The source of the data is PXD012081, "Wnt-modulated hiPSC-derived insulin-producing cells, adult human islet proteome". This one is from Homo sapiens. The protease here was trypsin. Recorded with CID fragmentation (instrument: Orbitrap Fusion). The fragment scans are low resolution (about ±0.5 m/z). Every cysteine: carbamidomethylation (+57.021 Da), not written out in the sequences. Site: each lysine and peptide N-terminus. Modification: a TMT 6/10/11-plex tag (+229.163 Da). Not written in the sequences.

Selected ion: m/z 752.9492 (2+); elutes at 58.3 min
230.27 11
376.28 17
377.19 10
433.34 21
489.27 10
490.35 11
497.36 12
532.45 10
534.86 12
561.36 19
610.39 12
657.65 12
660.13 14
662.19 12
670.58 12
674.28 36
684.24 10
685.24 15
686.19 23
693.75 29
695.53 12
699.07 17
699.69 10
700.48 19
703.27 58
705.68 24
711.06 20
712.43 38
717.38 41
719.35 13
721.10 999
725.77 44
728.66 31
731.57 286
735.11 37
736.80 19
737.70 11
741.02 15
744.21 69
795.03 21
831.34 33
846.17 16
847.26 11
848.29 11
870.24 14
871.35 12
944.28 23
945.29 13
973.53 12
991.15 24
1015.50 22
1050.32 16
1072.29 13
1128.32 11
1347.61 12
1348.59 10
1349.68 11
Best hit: M(ox)LALGNQVGK
Probability: 99%
PTMs: oxidation on M1
Chemical formula: C60[13C]8H119N15[15N]2O18S
Matched intensity: 19%
Protein match: Polycomb protein EED (EED, O75530)
Organism: Homo sapiens
Residues the ladder does not order: M1-L2, A3-L4, N6-V8, G9-K10
Labelled peaks:
b(5): 731.57
a(5): 703.27
b(4): 674.28
y(6): 831.34
y(8): 1015.50
y(2): 433.34